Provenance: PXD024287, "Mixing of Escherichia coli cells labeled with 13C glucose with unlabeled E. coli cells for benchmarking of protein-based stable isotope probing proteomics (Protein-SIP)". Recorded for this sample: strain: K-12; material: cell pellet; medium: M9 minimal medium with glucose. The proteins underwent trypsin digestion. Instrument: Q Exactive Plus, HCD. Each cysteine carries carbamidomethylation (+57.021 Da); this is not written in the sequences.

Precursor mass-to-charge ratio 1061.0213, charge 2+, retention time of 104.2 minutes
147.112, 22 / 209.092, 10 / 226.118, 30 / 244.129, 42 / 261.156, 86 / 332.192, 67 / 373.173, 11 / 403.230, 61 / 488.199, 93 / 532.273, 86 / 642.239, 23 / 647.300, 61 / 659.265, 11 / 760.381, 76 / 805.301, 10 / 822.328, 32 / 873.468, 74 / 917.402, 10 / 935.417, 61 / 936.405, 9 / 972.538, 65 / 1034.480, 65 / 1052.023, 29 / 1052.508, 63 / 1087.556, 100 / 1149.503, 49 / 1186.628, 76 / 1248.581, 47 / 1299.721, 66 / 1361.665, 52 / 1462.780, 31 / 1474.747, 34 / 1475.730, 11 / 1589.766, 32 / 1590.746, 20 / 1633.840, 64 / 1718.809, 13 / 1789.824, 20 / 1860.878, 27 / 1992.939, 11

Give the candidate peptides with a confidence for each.
KDEDGNYLVDVILDEAANK - 99%

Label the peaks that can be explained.
147.112 = y1+, 261.156 = y2+, 332.192 = y3+, 403.230 = y4+, 532.273 = y5+, 647.300 = y6+, 760.381 = y7+, 873.468 = y8+, 972.538 = y9+, 1087.556 = y10+, 1186.628 = y11+, 1299.721 = y12+, 1462.780 = y13+, 1633.840 = y15+, 1992.939 = y18+, 244.129 = b2+, 373.173 = b3+, 488.199 = b4+, 659.265 = b6+, 822.328 = b7+, 935.417 = b8+, 1034.480 = b9+, 1149.503 = b10+, 1248.581 = b11+, 1361.665 = b12+, 1474.747 = b13+, 1589.766 = b14+, 1718.809 = b15+, 1789.824 = b16+, 1860.878 = b17+, 226.118 = b2-H2O+, 642.239 = b6-NH3+, 805.301 = b7-NH3+, 917.402 = b8-H2O+, 1052.023 = prec-H2O++, 1052.508 = prec-NH3++

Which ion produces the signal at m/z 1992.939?
The ion at m/z 1992.939 is y18+, corresponding to the last 18 residues (DEDGNYLVDVILDEAANK), charge 1+.